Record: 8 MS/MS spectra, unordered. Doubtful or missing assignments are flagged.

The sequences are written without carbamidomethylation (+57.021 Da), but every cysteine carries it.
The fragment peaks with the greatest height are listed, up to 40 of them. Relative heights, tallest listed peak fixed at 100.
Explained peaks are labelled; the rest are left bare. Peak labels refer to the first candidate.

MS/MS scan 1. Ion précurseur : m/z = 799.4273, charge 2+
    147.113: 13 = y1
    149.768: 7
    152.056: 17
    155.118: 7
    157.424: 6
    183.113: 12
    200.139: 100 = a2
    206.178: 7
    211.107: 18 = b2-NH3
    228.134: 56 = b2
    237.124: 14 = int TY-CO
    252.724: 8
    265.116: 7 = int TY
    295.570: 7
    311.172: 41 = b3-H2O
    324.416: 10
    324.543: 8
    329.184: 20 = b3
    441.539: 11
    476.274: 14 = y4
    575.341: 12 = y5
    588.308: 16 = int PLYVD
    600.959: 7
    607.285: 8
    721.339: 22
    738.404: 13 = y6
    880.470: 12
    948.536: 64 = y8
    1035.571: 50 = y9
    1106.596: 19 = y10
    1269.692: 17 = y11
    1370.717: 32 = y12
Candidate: NLTYASPLYVDITK [near certain, 99%]
Neutral mass: 1596.840 Da

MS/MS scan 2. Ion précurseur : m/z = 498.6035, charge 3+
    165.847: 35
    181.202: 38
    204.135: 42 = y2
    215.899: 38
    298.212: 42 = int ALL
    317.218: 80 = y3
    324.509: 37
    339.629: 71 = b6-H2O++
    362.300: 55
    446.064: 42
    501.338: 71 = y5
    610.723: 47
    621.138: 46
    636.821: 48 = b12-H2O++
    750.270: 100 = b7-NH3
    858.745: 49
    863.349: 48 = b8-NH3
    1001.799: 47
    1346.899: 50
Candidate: QEDAHDALLAILGK [toss-up, 60%]
Neutral mass: 1492.789 Da

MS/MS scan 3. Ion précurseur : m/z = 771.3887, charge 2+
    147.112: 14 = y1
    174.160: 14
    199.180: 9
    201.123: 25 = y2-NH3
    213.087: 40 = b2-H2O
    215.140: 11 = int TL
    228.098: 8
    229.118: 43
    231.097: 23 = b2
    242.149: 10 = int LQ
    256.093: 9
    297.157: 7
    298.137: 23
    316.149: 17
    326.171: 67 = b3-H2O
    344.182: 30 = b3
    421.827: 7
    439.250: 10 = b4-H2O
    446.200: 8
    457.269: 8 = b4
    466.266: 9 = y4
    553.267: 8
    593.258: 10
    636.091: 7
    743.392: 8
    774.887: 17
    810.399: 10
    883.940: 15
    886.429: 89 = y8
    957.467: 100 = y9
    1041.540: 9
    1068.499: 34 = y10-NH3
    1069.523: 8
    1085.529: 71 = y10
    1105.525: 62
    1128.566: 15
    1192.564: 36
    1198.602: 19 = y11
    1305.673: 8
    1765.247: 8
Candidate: ETLLQAGSFETFAK [very likely, 90%]
Neutral mass: 1540.763 Da

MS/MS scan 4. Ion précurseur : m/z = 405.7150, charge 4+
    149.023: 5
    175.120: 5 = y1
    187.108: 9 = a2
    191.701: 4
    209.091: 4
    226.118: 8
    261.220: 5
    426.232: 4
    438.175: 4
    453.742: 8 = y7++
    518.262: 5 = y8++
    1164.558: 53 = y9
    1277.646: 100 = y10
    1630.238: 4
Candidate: VDKLEEVEEAFRR [very likely, 90%]
Neutral mass: 1618.831 Da

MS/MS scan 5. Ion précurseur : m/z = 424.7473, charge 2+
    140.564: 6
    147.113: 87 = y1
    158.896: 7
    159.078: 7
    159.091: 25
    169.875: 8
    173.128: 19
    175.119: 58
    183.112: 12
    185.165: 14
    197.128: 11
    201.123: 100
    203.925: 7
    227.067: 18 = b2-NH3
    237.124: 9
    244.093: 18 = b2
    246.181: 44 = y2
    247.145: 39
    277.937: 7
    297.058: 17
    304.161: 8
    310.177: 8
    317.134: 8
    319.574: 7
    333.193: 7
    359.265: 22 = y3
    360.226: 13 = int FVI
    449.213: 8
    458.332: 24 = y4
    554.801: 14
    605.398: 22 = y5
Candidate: DQFVIVK [near certain, 98%]
Neutral mass: 847.480 Da

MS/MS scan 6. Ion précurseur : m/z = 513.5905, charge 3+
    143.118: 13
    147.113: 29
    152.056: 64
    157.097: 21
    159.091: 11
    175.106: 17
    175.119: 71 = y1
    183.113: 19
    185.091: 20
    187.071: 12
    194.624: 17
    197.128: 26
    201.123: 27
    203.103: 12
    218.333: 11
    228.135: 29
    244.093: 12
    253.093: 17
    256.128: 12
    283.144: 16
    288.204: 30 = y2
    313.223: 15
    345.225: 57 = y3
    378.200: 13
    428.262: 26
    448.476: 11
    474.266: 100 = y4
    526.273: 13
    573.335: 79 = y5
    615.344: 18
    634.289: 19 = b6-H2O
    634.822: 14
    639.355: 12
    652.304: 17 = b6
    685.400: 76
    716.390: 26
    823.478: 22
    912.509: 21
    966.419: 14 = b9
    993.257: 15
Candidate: GQHDTLADQVEGLR [very likely, 90%]
Neutral mass: 1537.750 Da

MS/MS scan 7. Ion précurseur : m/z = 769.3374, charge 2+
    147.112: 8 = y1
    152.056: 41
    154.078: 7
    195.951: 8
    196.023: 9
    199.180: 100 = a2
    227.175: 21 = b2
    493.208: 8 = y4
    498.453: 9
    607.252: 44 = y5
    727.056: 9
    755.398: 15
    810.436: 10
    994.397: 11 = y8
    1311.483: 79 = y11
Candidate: LIDSDCQVNACDK [very likely, 90%]
Neutral mass: 1536.660 Da

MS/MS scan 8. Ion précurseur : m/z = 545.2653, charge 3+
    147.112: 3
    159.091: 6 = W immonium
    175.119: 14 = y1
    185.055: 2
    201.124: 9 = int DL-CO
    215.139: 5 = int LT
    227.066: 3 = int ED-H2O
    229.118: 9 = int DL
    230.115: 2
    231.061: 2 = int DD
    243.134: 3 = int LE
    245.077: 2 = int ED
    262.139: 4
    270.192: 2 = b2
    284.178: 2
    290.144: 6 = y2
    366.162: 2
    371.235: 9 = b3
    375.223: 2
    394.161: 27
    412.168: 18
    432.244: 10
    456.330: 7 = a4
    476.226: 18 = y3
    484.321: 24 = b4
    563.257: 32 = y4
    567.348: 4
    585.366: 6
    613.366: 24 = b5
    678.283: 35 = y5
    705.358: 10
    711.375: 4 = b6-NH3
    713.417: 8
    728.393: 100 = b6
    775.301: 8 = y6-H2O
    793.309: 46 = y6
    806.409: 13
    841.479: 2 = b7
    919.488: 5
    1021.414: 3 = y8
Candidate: RLTLEDLDDSWDR [near certain, 99%]
Neutral mass: 1632.774 Da

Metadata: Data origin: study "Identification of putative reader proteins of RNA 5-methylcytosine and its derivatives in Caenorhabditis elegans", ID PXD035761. The sample analysed here came from Caenorhabditis elegans. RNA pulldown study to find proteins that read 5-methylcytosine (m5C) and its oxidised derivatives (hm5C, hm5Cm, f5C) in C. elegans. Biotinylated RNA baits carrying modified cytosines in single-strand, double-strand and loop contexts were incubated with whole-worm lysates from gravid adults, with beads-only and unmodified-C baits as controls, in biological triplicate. Digestion protease: trypsin. Acquisition instrument: Q Exactive. Multiply charged fragments may be listed at their singly charged m/z, since the data were charge-deconvoluted.